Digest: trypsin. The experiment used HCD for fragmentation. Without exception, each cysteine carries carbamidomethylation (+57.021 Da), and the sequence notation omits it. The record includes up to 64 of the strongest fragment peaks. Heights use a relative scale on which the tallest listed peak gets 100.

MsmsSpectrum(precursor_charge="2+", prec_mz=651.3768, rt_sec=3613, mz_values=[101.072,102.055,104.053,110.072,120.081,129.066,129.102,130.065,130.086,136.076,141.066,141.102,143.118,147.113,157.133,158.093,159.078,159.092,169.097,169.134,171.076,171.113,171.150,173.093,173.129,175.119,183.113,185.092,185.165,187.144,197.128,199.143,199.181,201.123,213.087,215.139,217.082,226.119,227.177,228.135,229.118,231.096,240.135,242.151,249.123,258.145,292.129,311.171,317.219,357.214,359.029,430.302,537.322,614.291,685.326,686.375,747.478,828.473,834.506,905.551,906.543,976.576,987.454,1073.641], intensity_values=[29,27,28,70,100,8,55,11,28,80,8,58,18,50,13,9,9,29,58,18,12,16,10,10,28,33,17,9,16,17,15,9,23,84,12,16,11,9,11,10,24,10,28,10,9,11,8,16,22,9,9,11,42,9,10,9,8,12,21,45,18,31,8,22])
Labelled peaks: 102.055 a1, 120.081 imm F, 129.102 y1-H2O, 130.086 y1-NH3, 147.113 y1, 201.123 a2, 229.118 b2, 240.135 int. PAA, 292.129 int. SGF, 317.219 y3, 430.302 y4, 537.322 y11^2, 747.478 y7, 834.506 y8, 905.551 y9, 976.576 y10, 1073.641 y11
Proposed peptide: EVPAASGFLIGLK
Assignment confidence: 99%
Alternatives: none
Modifications: none
Formula: C61H100N14O17
Theoretical neutral mass: 1300.7391 Da
Precursor mass error: -0.0 ppm
Bonds covered: 8 of 12
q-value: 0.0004
Observed mass: 1300.739 Da
Order not shown by the fragments: E1-V2, G7-L9, G11-L12